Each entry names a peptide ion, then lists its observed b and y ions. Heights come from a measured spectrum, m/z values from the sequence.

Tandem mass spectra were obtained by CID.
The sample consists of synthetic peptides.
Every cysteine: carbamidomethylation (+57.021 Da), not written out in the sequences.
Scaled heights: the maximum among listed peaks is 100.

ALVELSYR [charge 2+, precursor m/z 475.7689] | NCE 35
175.119 6 y1
185.128 44 b2
284.197 31 b3
338.182 30 y2
383.708 93 y6 2+
413.239 29 b4
425.214 65 y3
440.250 12 y7 2+
526.324 32 b5
538.298 61 y4
613.356 18 b6
667.341 97 y5
766.409 100 y6
776.419 2 b7

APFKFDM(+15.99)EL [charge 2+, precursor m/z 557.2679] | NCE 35
169.097 3 b2
261.145 3 y2
316.166 7 b3
408.180 11 y3
427.199 6 b7 2+
444.261 10 b4
473.223 10 y7 2+
491.721 83 b8 2+
521.749 100 y8 2+
523.207 6 y4
591.329 5 b5
670.275 10 y5
706.356 14 b6
798.370 14 y6
853.391 22 b7
945.439 27 y7
982.434 20 b8
1042.491 1 y8

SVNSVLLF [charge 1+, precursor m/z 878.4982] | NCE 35
301.151 4 b3
388.183 1 b4
487.251 13 b5
578.355 2 y5
600.335 40 b6
692.398 5 y6
713.419 100 b7

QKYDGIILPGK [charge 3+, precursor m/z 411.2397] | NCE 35
129.084 3 b2 2+
147.113 2 y1
204.134 3 y2
207.639 5 y4 2+
264.181 32 y5 2+
268.129 2 b4 2+
301.187 67 y3
320.723 7 y6 2+
349.234 1 y7 2+
353.182 28 b6 2+
414.271 21 y4
466.266 12 b8 2+
488.279 2 y9 2+
527.355 100 y5
535.251 6 b4
543.303 3 b10 2+
552.327 2 y10 2+
592.273 5 b5
640.439 1 y6
697.461 2 y7
705.357 29 b6
818.441 9 b7

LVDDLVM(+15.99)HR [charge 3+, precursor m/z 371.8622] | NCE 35
213.160 7 b2
336.187 5 y5 2+
393.700 3 y6 2+
443.214 5 b4
451.213 100 y7 2+
459.213 2 y3
500.748 24 y8 2+
558.282 1 y4